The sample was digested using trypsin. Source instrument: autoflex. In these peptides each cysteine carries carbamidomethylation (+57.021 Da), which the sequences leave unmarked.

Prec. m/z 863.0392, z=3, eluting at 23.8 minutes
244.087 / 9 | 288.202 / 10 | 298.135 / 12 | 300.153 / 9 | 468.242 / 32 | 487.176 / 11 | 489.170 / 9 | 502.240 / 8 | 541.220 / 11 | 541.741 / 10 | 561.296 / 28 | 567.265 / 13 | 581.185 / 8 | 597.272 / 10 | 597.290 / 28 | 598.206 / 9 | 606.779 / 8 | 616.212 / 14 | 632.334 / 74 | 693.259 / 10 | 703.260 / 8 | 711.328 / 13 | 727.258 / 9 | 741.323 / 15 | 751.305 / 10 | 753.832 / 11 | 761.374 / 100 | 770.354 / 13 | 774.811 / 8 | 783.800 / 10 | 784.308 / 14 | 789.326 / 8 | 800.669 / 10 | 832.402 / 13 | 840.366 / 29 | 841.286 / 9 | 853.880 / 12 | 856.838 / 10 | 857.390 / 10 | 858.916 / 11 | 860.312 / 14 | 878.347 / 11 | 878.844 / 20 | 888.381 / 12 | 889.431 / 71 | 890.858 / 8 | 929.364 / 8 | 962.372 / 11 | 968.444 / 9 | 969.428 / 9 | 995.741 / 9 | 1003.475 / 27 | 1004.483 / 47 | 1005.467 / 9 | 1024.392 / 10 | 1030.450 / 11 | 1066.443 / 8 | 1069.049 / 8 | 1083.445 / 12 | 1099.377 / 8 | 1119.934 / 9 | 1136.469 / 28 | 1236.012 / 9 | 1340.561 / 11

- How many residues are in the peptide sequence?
  24 residues in total.

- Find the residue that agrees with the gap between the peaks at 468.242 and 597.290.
  The interval measures 129.048 and matches glutamate (E), residue mass 129.043.

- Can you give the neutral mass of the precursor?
  Neutral mass: 2586.096 Da; formula: (m/z − 1.00728) × 3.

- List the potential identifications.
  VAEPAENEQDEQDENGAEASADLR (99%)

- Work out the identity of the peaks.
  761.374 -> y7, 632.334 -> y6, 889.431 -> y9, 468.242 -> b5, 840.366 -> b8, 597.290 -> b6, 561.296 -> y5, 1003.475 -> y10, 832.402 -> y8, 711.328 -> b7, 1083.445 -> b10, 541.220 -> int. PAENE, 1340.561 -> b12, 487.176 -> int. NEQD, 288.202 -> y2, 300.153 -> b3, 1236.012 -> y23-17^2+, 502.240 -> y10^2+, 1066.443 -> b10-17

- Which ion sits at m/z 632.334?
  Ion: y6. m/z: 632.334. Corresponds to the last 6 residues (ASADLR), charge 1+.

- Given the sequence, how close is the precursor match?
  The calculated m/z is 863.0391, so the error is +0.2 ppm.

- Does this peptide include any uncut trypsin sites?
  Missed cleavages: none.

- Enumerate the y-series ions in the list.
  y2, y5, y6, y7, y8, y9 and y10.